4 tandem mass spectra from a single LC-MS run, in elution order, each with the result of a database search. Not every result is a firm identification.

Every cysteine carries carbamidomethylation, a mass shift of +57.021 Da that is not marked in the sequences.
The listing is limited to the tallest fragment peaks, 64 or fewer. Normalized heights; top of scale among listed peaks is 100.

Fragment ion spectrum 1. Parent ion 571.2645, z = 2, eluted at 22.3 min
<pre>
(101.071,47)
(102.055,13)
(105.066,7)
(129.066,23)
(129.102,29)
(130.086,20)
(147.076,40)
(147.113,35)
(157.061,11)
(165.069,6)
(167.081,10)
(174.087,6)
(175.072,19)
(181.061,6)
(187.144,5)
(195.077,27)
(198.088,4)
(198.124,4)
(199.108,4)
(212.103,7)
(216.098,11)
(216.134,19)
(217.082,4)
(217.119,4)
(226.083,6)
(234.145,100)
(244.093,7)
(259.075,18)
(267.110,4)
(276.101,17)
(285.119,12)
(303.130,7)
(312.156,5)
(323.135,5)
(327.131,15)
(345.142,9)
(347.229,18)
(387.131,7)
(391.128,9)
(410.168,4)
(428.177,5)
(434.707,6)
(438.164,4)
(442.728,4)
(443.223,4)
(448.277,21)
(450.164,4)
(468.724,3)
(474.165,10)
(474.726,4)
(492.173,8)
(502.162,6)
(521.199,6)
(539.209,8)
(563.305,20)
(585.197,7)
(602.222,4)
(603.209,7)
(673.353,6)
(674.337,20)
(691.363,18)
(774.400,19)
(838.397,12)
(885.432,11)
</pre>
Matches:
- SSQM(+15.99)QDTISK with an M+1 precursor, probability 0.99
Modified residues: oxidation on M4
Assigned peaks: {"101.071": "immonium Q", "129.102": "y1-H2O", "130.086": "y1-NH3", "147.076": "a2", "147.113": "y1", "157.061": "b2-H2O", "175.072": "b2", "198.088": "SQ-H2O internal", "216.098": "SQ internal", "216.134": "y2-H2O", "217.082": "DT internal", "217.119": "y2-NH3", "234.145": "y2", "244.093": "QD internal", "276.101": "QM(+15.99) internal", "285.119": "b3-H2O", "303.130": "b3", "327.131": "QDT-H2O internal", "345.142": "QDT internal", "347.229": "y3", "391.128": "M(+15.99)QD internal", "448.277": "y4", "450.164": "b4", "474.726": "y8-H2O++", "492.173": "M(+15.99)QDT internal", "563.305": "y5", "673.353": "y6-H2O", "674.337": "y6-NH3", "691.363": "y6", "774.400": "y7-CH4SO", "838.397": "y7"}

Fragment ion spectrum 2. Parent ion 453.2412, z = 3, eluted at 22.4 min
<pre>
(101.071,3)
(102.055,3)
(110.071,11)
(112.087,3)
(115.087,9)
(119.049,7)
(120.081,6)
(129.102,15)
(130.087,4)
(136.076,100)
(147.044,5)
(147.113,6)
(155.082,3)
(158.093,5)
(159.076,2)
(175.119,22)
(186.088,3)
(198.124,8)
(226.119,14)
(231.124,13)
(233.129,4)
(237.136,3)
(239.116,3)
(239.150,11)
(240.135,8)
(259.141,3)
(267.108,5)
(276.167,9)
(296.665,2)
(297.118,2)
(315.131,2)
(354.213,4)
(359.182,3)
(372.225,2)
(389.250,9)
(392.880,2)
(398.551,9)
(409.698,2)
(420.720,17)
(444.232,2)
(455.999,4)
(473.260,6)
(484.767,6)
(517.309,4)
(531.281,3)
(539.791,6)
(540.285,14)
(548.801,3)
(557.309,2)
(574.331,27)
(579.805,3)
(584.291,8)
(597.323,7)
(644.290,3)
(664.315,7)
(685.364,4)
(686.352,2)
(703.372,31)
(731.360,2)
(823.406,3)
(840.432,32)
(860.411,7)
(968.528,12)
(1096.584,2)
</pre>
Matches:
- YPQKHEGQLTR with an M+1 precursor, probability 0.99
Modified residues: none
Assigned peaks: {"101.071": "immonium Q", "102.055": "immonium E", "110.071": "immonium H", "112.087": "immonium R-NH3", "136.076": "immonium Y", "158.093": "y1-NH3", "175.119": "y1", "186.088": "GQ internal", "198.124": "PQ-CO internal", "226.119": "PQ internal", "233.129": "a2", "239.116": "HE-CO internal", "259.141": "b4++", "267.108": "HE internal", "276.167": "y2", "297.118": "EGQ-H2O internal", "315.131": "EGQ internal", "354.213": "PQK internal", "372.225": "y3-NH3", "389.250": "y3", "398.551": "y10+++", "420.720": "y7++", "484.767": "y8++", "517.309": "y4", "539.791": "y9-H2O++", "540.285": "y9-NH3++", "548.801": "y9++", "557.309": "y5-NH3", "574.331": "y5", "597.323": "y10++", "685.364": "y6-H2O", "686.352": "y6-NH3", "703.372": "y6", "823.406": "y7-NH3", "840.432": "y7", "968.528": "y8", "1096.584": "y9"}

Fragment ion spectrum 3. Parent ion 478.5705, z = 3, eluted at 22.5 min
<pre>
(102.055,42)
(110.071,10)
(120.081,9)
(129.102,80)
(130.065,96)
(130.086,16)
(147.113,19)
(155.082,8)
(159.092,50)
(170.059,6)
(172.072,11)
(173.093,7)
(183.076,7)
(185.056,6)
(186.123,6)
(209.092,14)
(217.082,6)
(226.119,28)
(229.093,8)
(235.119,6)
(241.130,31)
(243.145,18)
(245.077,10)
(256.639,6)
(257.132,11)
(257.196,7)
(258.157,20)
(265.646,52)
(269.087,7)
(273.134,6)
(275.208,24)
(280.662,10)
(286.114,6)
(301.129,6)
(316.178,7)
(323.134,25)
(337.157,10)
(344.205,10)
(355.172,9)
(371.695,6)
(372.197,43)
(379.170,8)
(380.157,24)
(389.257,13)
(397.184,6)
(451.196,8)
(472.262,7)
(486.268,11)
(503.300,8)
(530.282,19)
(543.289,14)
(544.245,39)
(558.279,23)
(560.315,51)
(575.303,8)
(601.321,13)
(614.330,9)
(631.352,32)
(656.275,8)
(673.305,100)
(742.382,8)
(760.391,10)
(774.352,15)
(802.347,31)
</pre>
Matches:
- TRNWDEAGNNKK with an M+1 precursor, probability 0.99
Modified residues: none
Assigned peaks: {"102.055": "immonium E", "129.102": "y1-H2O", "130.086": "y1-NH3", "147.113": "y1", "159.092": "immonium W", "172.072": "GN internal", "217.082": "DE-CO internal", "229.093": "NN internal", "241.130": "b2-NH3", "243.145": "NK internal", "245.077": "DE internal", "257.196": "y2-H2O", "258.157": "b2", "273.134": "NW-CO internal", "275.208": "y2", "280.662": "y5++", "286.114": "GNN internal", "301.129": "NW internal", "316.178": "y6++", "337.157": "b5++", "344.205": "a3", "355.172": "b3-NH3", "371.695": "y7-H2O++", "372.197": "b3", "486.268": "y4-NH3", "530.282": "a4", "543.289": "y5-NH3", "558.279": "b4", "560.315": "y5", "614.330": "y6-NH3", "631.352": "y6", "656.275": "b5-NH3", "673.305": "b5", "742.382": "y7-H2O", "760.391": "y7", "774.352": "a6", "802.347": "b6"}

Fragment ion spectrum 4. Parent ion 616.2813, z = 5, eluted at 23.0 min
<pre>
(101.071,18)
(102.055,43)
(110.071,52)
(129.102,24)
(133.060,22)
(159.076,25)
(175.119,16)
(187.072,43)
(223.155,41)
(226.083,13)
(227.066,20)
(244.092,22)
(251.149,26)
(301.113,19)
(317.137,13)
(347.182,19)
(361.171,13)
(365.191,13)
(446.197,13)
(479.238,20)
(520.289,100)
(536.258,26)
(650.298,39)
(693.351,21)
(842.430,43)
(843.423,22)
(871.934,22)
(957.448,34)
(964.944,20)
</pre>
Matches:
- HINNGNAGEDQGENENGNKKN(+0.98)GHQPFTR, probability 0.80
Assigned peaks: {"101.071": "immonium Q", "102.055": "immonium E", "110.071": "immonium H", "159.076": "GE-CO internal", "175.119": "y1", "187.072": "GE internal", "223.155": "a2", "244.092": "DQ internal", "251.149": "b2", "301.113": "DQG internal", "317.137": "b6-NH3++", "347.182": "b3-H2O", "361.171": "b7++", "365.191": "b3", "479.238": "b4", "520.289": "y4", "536.258": "b5", "650.298": "b6", "842.430": "y7", "957.448": "y8"}

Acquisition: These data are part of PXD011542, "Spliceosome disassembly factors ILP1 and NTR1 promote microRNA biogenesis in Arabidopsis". organism=Arabidopsis thaliana. Sample details: material: flowers; genotype: ILP1-GFP transgenic; treatment: pull-down with ILP1-GFP bait; extract: GFP-Trap immunoprecipitate. Digestion protease: trypsin. Spectra were acquired by HCD fragmentation; the instrument was LTQ Orbitrap Elite.